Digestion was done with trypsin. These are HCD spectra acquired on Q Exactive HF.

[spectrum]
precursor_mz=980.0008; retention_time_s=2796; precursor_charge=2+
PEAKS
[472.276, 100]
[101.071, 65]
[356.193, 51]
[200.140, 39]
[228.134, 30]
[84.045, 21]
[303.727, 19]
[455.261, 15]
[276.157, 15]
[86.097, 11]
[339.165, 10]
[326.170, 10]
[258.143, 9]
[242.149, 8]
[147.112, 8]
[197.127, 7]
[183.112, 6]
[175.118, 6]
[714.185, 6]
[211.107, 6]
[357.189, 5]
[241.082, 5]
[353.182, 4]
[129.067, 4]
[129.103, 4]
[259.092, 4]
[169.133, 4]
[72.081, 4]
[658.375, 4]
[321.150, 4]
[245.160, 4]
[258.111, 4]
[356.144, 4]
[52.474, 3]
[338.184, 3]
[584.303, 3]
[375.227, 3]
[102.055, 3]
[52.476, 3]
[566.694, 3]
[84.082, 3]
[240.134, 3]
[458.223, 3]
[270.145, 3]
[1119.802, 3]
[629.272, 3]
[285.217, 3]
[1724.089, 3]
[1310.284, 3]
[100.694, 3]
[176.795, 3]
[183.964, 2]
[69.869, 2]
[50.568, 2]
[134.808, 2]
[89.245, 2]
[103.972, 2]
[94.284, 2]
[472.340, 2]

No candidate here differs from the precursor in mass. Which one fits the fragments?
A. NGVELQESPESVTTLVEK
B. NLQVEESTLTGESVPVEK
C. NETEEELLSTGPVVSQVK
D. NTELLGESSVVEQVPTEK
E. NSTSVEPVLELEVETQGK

(B)
Looking at matched b and y ions, we get 3 for A, 9 for B, 1 for C, 3 for D and 1 for E.

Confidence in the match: confident, 99%
Interpreted peaks: 147.112: y1+, 276.157: y2+, 375.227: y3+, 472.276: y4+, 658.375: y6+, 228.134: b2+, 356.193: b3+, 455.261: b4+, 584.303: b5+, 129.103: y1-H2O+, 258.143: y2-H2O+, 211.107: b2-NH3+, 338.184: b3-H2O+, 339.165: b3-NH3+, 200.140: a2+, 169.133: internal VP-CO, 197.127: internal VP, 241.082: internal EE-H2O, 242.149: internal LQ, 259.092: internal EE, 326.170: internal PVE, 72.081: V immonium, 84.045: E-H2O immonium, 84.082: K-NH3 immonium, 86.097: L/I immonium, 101.071: Q immonium, 102.055: E immonium